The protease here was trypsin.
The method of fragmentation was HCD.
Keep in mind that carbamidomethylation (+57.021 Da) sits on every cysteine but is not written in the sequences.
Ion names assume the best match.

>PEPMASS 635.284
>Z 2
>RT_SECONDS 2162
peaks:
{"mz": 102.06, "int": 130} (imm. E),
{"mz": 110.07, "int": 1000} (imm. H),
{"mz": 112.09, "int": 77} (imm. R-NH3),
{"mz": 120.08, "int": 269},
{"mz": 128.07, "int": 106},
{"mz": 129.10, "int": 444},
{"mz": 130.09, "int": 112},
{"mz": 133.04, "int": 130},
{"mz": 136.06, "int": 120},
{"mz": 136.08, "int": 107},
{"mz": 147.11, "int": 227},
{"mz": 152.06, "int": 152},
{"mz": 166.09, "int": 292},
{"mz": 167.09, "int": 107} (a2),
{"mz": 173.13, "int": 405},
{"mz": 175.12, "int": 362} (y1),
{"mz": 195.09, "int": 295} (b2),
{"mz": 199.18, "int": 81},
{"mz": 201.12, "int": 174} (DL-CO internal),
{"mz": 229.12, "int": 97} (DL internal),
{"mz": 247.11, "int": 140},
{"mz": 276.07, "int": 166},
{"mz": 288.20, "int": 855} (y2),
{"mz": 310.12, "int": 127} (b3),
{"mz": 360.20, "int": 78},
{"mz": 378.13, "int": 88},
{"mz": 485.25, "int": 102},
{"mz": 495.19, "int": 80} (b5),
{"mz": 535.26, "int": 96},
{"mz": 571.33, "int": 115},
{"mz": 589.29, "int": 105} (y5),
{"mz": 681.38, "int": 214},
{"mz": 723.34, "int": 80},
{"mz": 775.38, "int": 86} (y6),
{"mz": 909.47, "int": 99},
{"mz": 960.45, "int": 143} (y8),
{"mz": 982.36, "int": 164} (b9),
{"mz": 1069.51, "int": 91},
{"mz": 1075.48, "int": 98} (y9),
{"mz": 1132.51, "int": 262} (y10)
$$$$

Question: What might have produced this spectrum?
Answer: HGDANWGEDLR
Chance of being right: 0.99